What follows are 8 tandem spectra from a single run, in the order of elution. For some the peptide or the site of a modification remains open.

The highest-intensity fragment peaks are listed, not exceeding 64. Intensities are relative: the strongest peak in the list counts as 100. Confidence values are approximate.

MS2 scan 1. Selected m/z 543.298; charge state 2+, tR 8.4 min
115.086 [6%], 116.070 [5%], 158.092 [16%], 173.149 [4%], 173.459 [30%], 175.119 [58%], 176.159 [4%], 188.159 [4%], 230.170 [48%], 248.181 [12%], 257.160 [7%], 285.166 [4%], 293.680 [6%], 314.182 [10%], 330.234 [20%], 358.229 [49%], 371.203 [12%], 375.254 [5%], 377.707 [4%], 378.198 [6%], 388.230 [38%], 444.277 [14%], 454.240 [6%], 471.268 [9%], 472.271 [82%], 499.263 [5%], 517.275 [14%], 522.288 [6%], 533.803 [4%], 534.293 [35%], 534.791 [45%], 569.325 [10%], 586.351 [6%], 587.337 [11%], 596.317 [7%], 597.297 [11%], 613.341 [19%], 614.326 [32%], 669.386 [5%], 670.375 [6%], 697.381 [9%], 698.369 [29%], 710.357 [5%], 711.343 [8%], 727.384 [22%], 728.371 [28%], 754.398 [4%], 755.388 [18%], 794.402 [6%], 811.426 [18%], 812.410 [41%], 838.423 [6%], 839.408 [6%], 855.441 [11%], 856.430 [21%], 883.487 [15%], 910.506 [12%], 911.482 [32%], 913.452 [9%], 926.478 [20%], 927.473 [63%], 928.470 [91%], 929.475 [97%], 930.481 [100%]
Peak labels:
  175.119 y(1)
  388.230 y(4)
  517.275 y(5)
  614.326 y(6)
  728.371 y(7)
  358.229 b(1)
  472.271 b(2)
  569.325 b(3)
  698.369 b(4)
  755.388 b(5)
  812.410 b(6)
  911.482 b(7)
  158.092 y(1)-17
  257.160 y(2)-17
  314.182 y(3)-17
  371.203 y(4)-17
  597.297 y(6)-17
  711.343 y(7)-17
  794.402 b(6)-18
  330.234 a(1)
  444.277 a(2)
  670.375 a(4)
  883.487 a(7)
  534.293 parent-18^2
  534.791 parent-17^2
  230.170 cleaved tag
What it could be:
* [+229.1629]-QNPQ[+0.9840]GGVR, probability 99%
Monoisotopic mass: 1084.5828 Da; Explained intensity: 51%; Source protein: Acrosin (ACR, P10323); Protein positions: 35-42; Stretches of unproven order: none

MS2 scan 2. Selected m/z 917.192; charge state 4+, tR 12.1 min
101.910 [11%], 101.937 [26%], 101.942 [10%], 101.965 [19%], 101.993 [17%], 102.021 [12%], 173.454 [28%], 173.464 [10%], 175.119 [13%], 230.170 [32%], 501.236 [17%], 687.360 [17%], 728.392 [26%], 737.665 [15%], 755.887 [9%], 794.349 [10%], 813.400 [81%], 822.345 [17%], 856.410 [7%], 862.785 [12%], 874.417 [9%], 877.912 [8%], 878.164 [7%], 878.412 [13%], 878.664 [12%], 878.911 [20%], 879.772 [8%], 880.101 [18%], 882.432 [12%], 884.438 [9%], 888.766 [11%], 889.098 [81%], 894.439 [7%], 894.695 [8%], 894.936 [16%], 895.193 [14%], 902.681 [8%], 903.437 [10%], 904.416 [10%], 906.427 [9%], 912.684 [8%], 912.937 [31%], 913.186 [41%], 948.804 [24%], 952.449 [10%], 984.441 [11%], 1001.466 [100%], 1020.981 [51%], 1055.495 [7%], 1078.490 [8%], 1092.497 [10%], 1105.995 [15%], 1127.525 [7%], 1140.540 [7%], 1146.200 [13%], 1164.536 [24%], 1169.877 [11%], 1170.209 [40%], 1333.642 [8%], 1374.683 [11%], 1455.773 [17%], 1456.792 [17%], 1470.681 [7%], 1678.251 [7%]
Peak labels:
  175.119 y(1)
  904.416 y(7)
  1001.466 y(8)
  501.236 y(8)^2
  1455.773 y(10)
  728.392 y(10)^2
  952.449 y(13)^2
  1020.981 y(14)^2
  1078.490 y(15)^2
  948.804 y(19)^3
  1055.495 y(21)^3
  822.345 b(5)
  687.360 b(8)^2
  755.887 b(9)^2
  813.400 b(10)^2
  1105.995 b(14)^2
  737.665 b(14)^3
  889.098 b(16)^3
  1164.536 b(23)^3
  984.441 y(8)-17
  794.349 a(5)
  912.684 parent-18^4
  912.937 parent-17^4
  230.170 cleaved tag
  913.186 parent-17^4+i
What it could be:
* [+229.1629]-GSQC[+57.0215]C[+57.0215]PPK[+229.1629]HN[+0.9840]HC[+57.0215]C[+57.0215]QPK[+229.1629]PPC[+57.0215]C[+57.0215]IQAR, probability 90%
Monoisotopic mass: 3664.7333 Da; Explained intensity: 58%; Source protein: Sperm mitochondrial-associated cysteine-rich protein (SMCP, P49901); Protein positions: 47-70; Stretches of unproven order: G1-Q3, P6-K8, C12-Q14, P15-K16, P18-A23

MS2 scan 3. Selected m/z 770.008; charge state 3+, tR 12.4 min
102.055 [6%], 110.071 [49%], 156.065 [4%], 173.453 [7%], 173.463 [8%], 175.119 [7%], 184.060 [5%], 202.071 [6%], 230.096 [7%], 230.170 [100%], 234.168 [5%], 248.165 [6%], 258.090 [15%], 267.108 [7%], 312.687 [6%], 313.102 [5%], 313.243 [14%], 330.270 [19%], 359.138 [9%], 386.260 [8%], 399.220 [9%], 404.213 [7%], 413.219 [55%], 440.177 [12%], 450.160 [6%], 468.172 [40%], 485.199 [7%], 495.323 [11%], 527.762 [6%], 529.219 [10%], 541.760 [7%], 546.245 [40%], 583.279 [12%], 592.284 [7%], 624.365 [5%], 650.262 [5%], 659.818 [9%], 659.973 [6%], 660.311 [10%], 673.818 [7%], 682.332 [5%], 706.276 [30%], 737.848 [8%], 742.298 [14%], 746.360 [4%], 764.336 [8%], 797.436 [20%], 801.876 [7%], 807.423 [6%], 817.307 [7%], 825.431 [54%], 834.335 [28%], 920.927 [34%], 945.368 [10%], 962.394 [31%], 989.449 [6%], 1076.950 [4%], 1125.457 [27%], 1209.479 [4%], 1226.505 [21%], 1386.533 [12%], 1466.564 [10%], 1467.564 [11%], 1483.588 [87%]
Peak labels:
  175.119 y(1)
  546.245 y(4)
  706.276 y(5)
  834.335 y(6)
  962.394 y(7)
  1125.457 y(8)
  1226.505 y(9)
  1386.533 y(10)
  1483.588 y(11)
  742.298 y(11)^2
  825.431 b(4)
  413.219 b(4)^2
  541.760 b(6)^2
  592.284 b(7)^2
  673.818 b(8)^2
  737.848 b(9)^2
  801.876 b(10)^2
  529.219 y(4)-17
  817.307 y(6)-17
  945.368 y(7)-17
  1209.479 y(9)-17
  1466.564 y(11)-17
  807.423 b(4)-18
  404.213 b(4)-18^2
  583.279 b(7)-18^2
  797.436 a(4)
  764.336 parent-17^3
  230.096 PC[+57.0215]-28 internal
  258.090 PC[+57.0215] internal
  267.108 EH internal
  359.138 PC[+57.0215]T internal
  650.262 PC[+57.0215]TYQ internal
  102.055 E immonium
  110.071 H immonium
  230.170 cleaved tag
  1467.564 y(11)-17+i
What it could be:
* [+229.1629]-TEHK[+100.0160]PC[+57.0215]TYQQC[+57.0215]PC[+57.0215]NR, probability 85%
Monoisotopic mass: 2307.0034 Da; Explained intensity: 74%; Source protein: Protein MENT (MENT, Q9BUN1); Protein positions: 243-257; Stretches of unproven order: T1-K4, P12-N14

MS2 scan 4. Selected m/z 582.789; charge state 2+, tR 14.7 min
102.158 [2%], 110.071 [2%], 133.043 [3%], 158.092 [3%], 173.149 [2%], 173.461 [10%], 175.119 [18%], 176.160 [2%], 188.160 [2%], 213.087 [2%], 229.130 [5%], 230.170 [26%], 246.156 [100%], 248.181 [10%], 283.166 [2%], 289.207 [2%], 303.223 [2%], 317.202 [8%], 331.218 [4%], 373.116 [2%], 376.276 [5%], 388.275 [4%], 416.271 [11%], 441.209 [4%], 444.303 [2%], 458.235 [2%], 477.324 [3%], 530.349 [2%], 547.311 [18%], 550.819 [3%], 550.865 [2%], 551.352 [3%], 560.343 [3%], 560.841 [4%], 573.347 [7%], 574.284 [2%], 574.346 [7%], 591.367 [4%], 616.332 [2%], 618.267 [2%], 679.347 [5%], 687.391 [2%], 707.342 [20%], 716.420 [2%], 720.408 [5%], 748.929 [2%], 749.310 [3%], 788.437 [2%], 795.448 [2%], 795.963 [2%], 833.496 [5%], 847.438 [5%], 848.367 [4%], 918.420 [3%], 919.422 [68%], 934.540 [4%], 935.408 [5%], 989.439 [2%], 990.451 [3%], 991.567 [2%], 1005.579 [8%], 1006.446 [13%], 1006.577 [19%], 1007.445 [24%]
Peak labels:
  175.119 y(1)
  246.156 y(2)
  458.235 y(4)
  618.267 y(5)
  749.310 y(6)
  848.367 y(7)
  317.202 b(1)
  416.271 b(2)
  547.311 b(3)
  707.342 b(4)
  919.422 b(6)
  990.451 b(7)
  158.092 y(1)-17
  229.130 y(2)-17
  441.209 y(4)-17
  289.207 a(1)
  388.275 a(2)
  679.347 a(4)
  213.087 PD internal
  373.116 C[+57.0215]PD internal
  133.043 C(cam) immonium
  230.170 cleaved tag
What it could be:
* [+229.1629]-SVMC[+57.0215]PDAR, probability 99%
Monoisotopic mass: 1163.5630 Da; Explained intensity: 62%; Source protein: Progranulin (GRN, P28799); Protein positions: 205-212; Termini: one end was not made by the enzyme; Stretches of unproven order: P5-D6

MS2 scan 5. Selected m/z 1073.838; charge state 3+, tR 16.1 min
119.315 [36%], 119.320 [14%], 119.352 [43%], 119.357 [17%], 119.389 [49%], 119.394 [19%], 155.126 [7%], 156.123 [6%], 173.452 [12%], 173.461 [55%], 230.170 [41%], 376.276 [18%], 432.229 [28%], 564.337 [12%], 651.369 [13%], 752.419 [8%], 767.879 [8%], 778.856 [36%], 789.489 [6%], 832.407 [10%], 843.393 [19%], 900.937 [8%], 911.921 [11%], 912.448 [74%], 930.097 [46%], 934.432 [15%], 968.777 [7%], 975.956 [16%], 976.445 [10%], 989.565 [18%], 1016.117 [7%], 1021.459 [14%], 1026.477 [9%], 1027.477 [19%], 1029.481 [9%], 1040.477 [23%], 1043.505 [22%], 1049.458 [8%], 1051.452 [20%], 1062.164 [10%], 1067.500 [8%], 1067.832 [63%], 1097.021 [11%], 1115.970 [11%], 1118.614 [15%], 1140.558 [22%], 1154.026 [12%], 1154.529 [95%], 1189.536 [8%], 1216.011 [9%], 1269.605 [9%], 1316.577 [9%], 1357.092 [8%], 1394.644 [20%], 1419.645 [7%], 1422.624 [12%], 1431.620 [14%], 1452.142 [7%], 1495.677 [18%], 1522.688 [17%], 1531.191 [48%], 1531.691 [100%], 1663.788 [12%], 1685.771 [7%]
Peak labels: -
What it could be: unidentified

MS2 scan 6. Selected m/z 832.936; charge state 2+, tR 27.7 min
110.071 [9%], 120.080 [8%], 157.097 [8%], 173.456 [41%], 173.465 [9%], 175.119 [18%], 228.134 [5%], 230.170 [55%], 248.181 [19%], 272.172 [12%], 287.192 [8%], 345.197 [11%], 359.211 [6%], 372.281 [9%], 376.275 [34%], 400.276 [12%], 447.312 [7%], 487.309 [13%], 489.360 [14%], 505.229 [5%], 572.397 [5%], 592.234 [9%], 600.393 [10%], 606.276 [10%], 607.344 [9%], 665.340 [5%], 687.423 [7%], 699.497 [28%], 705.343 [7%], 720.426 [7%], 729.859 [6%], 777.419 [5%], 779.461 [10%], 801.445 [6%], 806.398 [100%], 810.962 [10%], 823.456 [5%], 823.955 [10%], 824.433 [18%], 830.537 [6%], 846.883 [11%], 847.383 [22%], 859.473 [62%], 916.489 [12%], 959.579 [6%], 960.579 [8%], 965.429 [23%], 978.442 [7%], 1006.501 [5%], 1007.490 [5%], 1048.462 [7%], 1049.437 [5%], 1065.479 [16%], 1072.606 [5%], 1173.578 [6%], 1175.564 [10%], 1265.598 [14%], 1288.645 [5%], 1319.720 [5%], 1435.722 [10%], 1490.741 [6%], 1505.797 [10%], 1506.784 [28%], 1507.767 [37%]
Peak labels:
  175.119 y(1)
  806.398 y(7)
  978.442 y(9)
  1065.479 y(10)
  1265.598 y(12)
  287.192 b(1)
  400.276 b(2)
  487.309 b(3)
  600.393 b(4)
  687.423 b(5)
  859.473 b(7)
  916.489 b(8)
  1173.578 b(10)
  1490.741 b(13)
  1048.462 y(10)-17
  372.281 a(2)
  572.397 a(4)
  120.080 F immonium
  230.170 cleaved tag
What it could be:
* [+229.1629]-GLSISGN[+0.9840]GPC[+57.0215]LGFR, probability 99%
Monoisotopic mass: 1663.8555 Da; Explained intensity: 42%; Source protein: Long-chain-fatty-acid--CoA ligase 6 (ACSL6, Q9UKU0); Protein positions: 99-112; Stretches of unproven order: G6-N7, P9-C10, L11-F13

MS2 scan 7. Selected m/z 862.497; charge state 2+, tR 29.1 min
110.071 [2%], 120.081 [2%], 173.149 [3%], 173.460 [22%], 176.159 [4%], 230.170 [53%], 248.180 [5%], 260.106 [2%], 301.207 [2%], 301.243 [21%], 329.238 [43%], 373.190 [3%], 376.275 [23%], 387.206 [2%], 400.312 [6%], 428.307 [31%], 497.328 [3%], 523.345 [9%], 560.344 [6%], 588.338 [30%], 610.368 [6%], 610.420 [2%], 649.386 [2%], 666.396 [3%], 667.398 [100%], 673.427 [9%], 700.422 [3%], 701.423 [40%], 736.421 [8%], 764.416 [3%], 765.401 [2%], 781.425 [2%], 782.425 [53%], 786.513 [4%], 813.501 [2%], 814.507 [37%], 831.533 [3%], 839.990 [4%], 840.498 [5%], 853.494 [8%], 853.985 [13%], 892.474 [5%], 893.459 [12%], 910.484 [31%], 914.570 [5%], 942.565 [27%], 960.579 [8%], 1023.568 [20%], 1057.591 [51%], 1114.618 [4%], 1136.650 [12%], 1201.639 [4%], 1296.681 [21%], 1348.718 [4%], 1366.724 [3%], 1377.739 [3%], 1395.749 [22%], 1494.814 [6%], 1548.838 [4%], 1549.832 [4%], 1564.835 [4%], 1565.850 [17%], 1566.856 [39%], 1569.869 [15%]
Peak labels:
  376.275 y(1)
  523.345 y(2)
  667.398 y(4)
  782.425 y(5)
  910.484 y(6)
  1023.568 y(7)
  1136.650 y(8)
  1296.681 y(9)
  1395.749 y(10)
  329.238 b(1)
  428.307 b(2)
  588.338 b(3)
  701.423 b(4)
  814.507 b(5)
  942.565 b(6)
  1057.591 b(7)
  1114.618 b(8)
  1201.639 b(9)
  1348.718 b(10)
  649.386 y(4)-18
  764.416 y(5)-18
  765.401 y(5)-17
  892.474 y(6)-18
  893.459 y(6)-17
  1377.739 y(10)-18
  301.243 a(1)
  400.312 a(2)
  560.344 a(3)
  673.427 a(4)
  786.513 a(5)
  914.570 a(6)
  853.494 parent-18^2
  853.985 parent-17^2
  260.106 VC[+57.0215] internal
  373.190 VC[+57.0215]L internal
  387.206 C[+57.0215]LI internal
  120.081 F immonium
  230.170 cleaved tag
What it could be:
* [+229.1629]-VVC[+57.0215]LIQN[+0.9840]GSFK[+229.1629], probability 99%
Monoisotopic mass: 1722.9744 Da; Explained intensity: 80%; Source protein: Signal recognition particle subunit SRP72 (SRP72, O76094); Protein positions: 52-62; Stretches of unproven order: none

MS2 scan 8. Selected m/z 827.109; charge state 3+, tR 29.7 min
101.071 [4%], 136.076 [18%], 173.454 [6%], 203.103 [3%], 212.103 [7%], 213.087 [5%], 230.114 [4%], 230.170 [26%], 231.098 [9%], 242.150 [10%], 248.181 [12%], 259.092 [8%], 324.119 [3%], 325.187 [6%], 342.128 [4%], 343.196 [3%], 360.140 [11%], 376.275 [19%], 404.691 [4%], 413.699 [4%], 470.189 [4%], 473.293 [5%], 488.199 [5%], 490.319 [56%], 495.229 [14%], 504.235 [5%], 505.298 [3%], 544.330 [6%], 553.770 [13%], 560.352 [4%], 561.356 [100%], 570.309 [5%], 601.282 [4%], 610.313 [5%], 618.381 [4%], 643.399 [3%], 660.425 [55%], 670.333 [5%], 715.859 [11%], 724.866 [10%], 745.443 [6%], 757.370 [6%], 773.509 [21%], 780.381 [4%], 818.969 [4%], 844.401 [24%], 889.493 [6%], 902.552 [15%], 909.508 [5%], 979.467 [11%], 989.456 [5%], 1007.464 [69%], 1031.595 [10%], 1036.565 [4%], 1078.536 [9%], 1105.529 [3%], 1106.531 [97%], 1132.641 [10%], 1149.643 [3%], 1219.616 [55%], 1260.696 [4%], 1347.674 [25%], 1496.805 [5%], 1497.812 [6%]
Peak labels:
  376.275 y(1)
  490.319 y(2)
  561.356 y(3)
  660.425 y(4)
  773.509 y(5)
  902.552 y(6)
  1031.595 y(7)
  1132.641 y(8)
  1260.696 y(9)
  670.333 b(5)
  757.370 b(6)
  844.401 b(7)
  1007.464 b(8)
  1106.531 b(9)
  1219.616 b(10)
  1347.674 b(11)
  473.293 y(2)-17
  544.330 y(3)-17
  643.399 y(4)-17
  989.456 b(8)-18
  979.467 a(8)
  1078.536 a(9)
  203.103 TE-28 internal
  212.103 QT-18 internal
  213.087 TE-18 internal
  230.114 QT internal
  231.098 TE internal
  242.150 LQ internal
  259.092 EE internal
  325.187 LQT-18 internal
  342.128 TEE-18 internal
  343.196 LQT internal
  360.140 TEE internal
  488.199 QTEE internal
  101.071 Q immonium
  136.076 Y immonium
  230.170 cleaved tag
What it could be:
* [+229.1629]-Q[-17.0265]GGSQSSYVLQTEELVANK[+229.1629], probability 35%
* [+229.1629]-QGGSQ[-17.0265]SSYVLQTEELVANK[+229.1629], probability 35%
Same sequence; the site is what is uncertain.

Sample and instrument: The sample was prepared from Homo sapiens. Sperm proteins digested with trypsin; label-free LC-MS/MS proteomics and analysis of lysine modifications (trimethyl, butyryl, propionyl, malonyl). The sample: material: sperm from semen; clinical group: normal. The proteins were cleaved with trypsin. MS2 spectra: HCD, acquired on Orbitrap Fusion.